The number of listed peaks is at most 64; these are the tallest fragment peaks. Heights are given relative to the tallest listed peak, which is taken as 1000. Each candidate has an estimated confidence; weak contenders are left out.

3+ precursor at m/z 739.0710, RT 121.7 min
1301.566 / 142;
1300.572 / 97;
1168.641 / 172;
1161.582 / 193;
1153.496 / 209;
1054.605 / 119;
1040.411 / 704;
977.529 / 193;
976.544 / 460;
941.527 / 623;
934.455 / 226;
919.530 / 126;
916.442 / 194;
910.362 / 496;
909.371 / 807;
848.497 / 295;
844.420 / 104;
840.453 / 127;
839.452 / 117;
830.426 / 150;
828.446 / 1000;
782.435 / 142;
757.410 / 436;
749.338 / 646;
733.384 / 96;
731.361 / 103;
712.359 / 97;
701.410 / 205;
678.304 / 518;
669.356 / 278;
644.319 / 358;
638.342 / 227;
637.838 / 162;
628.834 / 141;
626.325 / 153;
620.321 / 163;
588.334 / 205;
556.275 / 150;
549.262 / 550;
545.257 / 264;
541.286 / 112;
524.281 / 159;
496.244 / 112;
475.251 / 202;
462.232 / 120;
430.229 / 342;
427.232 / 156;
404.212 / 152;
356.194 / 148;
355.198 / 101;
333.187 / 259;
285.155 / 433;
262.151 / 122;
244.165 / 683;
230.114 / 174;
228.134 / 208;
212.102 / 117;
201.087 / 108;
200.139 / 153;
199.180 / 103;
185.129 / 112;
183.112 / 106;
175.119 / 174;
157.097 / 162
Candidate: QTALQTSFGINLLALVDGEPK
Conf.: 0.99
Alternative assignments: none
Modified residues: none
Elemental formula: C99H163N25O32
Precursor mass error: +0.7 ppm
Intensity explained: 37%
Protein match: DNA gyrase subunit A (gyrA, A0ABM5M3A3)
Location: 323-343
Organism: Bacillus atrophaeus
Order not shown by the fragments: Q1-T2, A3-G9, G18-E19, P20-K21
Ions assigned: y2 at 244.17; y4 at 430.23; y5 at 545.26; y6 at 644.32; y7 at 757.41; y8 at 828.45; y9 at 941.53; y10 at 1054.61; y11 at 1168.64; b2 at 230.11; b9 at 934.46; b11 at 1161.58; y3-18 at 355.20; b2-18 at 212.10; b5-18 at 524.28; b6-17 at 626.33; b7-18 at 712.36; b9-18 at 916.44; parent-17^3+ at 733.38; int GIN at 285.16

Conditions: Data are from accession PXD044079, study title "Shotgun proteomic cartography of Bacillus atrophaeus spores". The sample under study is from Bacillus atrophaeus ATCC 9372. Sample conditions: strain: ATCC 9372; material: spores; extract: SDS-PAGE single band, trypsin digest. Proteins were subjected to digestion with trypsin. Acquisition instrument: Q Exactive HF.